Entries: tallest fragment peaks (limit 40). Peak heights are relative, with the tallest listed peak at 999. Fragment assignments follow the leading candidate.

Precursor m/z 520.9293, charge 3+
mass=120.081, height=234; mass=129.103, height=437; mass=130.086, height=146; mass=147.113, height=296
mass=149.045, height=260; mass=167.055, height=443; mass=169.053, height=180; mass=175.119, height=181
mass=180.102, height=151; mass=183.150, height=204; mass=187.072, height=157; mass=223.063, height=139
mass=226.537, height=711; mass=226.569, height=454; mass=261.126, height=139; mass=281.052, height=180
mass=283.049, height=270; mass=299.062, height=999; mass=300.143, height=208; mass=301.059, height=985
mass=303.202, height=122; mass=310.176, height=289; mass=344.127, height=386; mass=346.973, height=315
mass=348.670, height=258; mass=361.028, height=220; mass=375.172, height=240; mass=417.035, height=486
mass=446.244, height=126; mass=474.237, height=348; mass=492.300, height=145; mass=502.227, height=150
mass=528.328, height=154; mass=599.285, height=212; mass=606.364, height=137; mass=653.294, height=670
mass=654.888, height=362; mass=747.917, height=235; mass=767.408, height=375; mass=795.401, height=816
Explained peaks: 147.113 is y1, 310.176 is y2, 653.294 is y5, 502.227 is b4, 599.285 is b5, 300.143 is b5(2+), 348.670 is b6(2+), 795.401 is b7, 129.103 is y1-H2O, 130.086 is y1-NH3, 767.408 is a7, 344.127 is internal-PMD
Possible sequences:
  SEREPPVIPMDYK (confident, 99%)
Mods: none; Precursor mass error: +0.4 ppm; Share of listed intensity explained: 33%; Backbone bonds with an ion: 7 of 12; Neutral mass: 1559.766 Da; Residues the ladder does not order: S1-E4, P9-D11

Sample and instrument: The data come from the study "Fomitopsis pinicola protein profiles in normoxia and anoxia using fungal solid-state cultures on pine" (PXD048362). The analysed material came from Fomitopsis pinicola. The proteins were cleaved with trypsin. MS/MS acquired on Orbitrap Exploris 480.